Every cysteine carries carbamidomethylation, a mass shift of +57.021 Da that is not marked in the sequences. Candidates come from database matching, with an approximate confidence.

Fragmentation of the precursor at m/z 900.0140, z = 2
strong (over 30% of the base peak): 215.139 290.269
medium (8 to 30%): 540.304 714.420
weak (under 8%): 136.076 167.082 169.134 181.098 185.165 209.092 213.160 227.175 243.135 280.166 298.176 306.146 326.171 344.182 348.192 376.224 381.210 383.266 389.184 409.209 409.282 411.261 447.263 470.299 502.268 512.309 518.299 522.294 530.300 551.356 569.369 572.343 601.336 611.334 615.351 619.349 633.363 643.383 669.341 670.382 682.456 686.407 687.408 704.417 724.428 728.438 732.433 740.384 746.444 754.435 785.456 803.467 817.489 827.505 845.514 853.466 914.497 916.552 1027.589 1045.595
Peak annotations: 215.139 y2, 714.420 b7-H2O, 540.304 PSLLE internal, 601.336 b6-H2O, 845.514 b8, 732.433 b7, 916.552 b9, 827.505 b8-H2O, 298.176 PSL internal, 1045.595 b10, 280.166 PSL-H2O internal, 619.349 b6, 754.435 y7, 213.160 b2, 411.261 PSLL internal, 326.171 y3-H2O, 243.135 LE internal, 376.224 b3, 518.299 b5, 185.165 a2, 136.076 imm Y, 447.263 b4, 1027.589 b10-H2O, 344.182 y3, 306.146 YAA internal, 227.175 LL internal, 348.192 LYA internal
Candidate: VLYAATLLAEPSLLEPV, 99%
Molecular formula: C85H139N17O25 | Mass error: +0.4 ppm | Explained intensity: 64% | Cleavages seen: 11 of 16 | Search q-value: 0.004 | Protein: Elongation factor 2 (SMACR_00852, A0A8S9A7J5) | Protein's organism: Sordaria macrospora | Measured neutral mass: 1798.013 Da | Peptide ends: one end was not made by the enzyme

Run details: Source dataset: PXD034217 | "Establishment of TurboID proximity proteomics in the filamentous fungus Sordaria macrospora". Sample from Sordaria macrospora. Experimental condition: material: mycelium; medium: Sordaria Westergaard's medium with 50 nM biotin and 40 mg/L arginine; time: 4 days growth; treatment: biotin boost 10 µM, 30 min; extract: biotin affinity purification (Strep-Tactin). The digestion used trypsin. Note that the instrument was Q Exactive HF. Multiply charged fragments may be listed at their singly charged m/z, since the data were charge-deconvoluted.